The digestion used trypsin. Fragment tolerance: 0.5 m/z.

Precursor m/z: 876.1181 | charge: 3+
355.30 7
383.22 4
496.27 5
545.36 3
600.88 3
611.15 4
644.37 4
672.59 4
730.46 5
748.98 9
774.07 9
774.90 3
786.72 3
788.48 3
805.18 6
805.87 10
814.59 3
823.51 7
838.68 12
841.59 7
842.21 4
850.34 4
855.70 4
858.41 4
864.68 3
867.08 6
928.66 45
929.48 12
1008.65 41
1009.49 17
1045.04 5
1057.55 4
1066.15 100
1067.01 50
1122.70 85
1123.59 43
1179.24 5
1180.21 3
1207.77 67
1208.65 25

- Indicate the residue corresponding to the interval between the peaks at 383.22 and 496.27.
  The observed gap, 113.05, agrees with the residue mass of leucine or isoleucine (L/I), 113.08.

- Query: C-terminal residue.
  R, that is, arginine.

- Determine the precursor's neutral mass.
  2625.332 Da. Working: subtract the proton mass 1.00728 from the m/z, then multiply by 3.

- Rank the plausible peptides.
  {"LVGLLDC[Carbamidomethyl]PIVSATSPEADKDAEVAR": "confident, 99%"}

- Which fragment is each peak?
  545.36: y5+, 788.48: y7+ +KD, 600.88: y11++, 644.37: y12++ +S, 730.46: y14++ +AT, 774.07: y15++ +S, 823.51: y16++ +V, 928.66: y18++ +PI, 1008.65: y19++ +C[Carbamidomethyl], 1066.15: y20++ +D, 1122.70: y21++ +L, 748.98: y21+++, 1179.24: y22++ +L, 1207.77: y23++ +G, 805.87: y23+++, 838.68: y24+++ +V, 383.22: b4+, 496.27: b5+ +L, 814.59: y16-H2O++, 355.30: a4+

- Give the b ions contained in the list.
  b4 and b5.